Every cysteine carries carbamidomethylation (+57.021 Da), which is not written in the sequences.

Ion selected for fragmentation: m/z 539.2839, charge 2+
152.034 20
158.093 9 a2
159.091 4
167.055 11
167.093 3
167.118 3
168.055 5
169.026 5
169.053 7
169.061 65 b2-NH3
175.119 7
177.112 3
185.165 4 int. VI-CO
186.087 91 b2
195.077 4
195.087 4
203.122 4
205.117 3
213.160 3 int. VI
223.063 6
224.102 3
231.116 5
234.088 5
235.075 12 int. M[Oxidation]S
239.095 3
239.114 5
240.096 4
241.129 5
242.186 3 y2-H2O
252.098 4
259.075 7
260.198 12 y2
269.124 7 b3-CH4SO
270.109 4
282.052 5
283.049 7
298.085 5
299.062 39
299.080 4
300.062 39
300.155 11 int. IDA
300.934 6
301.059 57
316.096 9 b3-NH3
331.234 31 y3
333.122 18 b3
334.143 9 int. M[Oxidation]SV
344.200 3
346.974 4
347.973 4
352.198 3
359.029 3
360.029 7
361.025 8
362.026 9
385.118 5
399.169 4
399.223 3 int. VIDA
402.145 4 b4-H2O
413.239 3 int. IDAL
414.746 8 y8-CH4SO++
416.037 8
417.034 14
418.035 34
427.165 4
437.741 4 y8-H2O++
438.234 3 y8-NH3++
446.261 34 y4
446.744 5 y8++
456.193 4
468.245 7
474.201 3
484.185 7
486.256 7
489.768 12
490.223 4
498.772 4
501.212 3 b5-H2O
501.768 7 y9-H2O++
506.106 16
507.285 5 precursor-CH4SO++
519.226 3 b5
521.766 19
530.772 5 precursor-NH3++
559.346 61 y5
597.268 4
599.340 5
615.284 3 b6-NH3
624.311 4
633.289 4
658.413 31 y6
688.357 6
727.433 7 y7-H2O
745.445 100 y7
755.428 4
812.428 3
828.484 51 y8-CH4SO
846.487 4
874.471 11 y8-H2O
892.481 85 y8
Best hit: GQM[Oxidation]SVIDALK [65%]; or GQM[Oxidation]SVLDALK [35%]

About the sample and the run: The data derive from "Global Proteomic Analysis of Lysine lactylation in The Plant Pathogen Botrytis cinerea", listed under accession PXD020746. The sample: organism: Botrytis cinerea; strain: B05.10; material: mycelium; genotype: wild type; medium: YEPD; extract: anti-lactyllysine enriched tryptic peptides. The proteins had been digested by trypsin. MS instrument: Q Exactive HF | fragmentation: HCD.